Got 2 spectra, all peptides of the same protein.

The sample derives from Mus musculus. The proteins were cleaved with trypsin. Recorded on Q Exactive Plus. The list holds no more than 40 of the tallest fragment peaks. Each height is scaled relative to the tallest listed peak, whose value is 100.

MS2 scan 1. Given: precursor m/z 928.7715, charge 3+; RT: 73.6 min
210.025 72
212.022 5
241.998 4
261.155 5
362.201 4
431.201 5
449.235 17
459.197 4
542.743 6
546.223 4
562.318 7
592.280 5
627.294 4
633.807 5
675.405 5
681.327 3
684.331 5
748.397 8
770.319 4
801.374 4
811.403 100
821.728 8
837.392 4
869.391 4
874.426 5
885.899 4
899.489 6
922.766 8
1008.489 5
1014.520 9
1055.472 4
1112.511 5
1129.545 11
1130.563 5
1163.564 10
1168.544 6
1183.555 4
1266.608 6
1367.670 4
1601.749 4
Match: YSAHSSHVTNVSFTHN[+0.9840]DSHLISTGGK, probability 0.99
Annotation: 261.155 y3, 362.201 y4, 431.201 a4, 449.235 y5, 459.197 b4, 542.743 b10++, 546.223 b5, 562.318 y6, 592.280 b11++, 633.807 y12++, 675.405 y7, 684.331 y13++, 770.319 b7, 801.374 y15++, 821.728 y23+++, 869.391 b8, 885.899 b16++, 899.489 y9, 922.766 prec-H2O+++, 1014.520 y10, 1112.511 y11-NH3, 1129.545 y11, 1163.564 y22++, 1168.544 b21++, 1183.555 b11, 1266.608 y12, 1367.670 y13, 1601.749 y15

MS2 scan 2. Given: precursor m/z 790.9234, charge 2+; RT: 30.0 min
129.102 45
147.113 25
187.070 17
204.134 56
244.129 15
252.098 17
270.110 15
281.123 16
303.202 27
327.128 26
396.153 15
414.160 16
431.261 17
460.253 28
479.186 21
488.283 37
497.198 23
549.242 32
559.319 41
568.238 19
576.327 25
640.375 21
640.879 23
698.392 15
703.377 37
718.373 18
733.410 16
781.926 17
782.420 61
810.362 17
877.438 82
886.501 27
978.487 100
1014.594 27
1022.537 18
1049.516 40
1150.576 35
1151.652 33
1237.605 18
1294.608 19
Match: N[+0.9840]ADKHKDVIVNQAK, probability 0.99
Annotation: 129.102 y1-H2O, 147.113 y1, 187.070 b2, 460.253 y4, 549.242 b5-H2O, 559.319 y5, 576.327 y10++, 640.375 y11++, 640.879 y11++ 13C, 733.410 y13++, 781.926 prec-H2O++, 782.420 prec-NH3++, 810.362 b7, 886.501 y8, 1014.594 y9, 1022.537 b9, 1151.652 y10

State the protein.
Echinoderm microtubule-associated protein-like 4 (Eml4, Q3UMY5).

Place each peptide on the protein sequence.
NADKHKDVIVNQAK (211-224), YSAHSSHVTNVSFTHNDSHLISTGGK (841-866).

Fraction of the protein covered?
4% coverage, from 40 of 988 residues.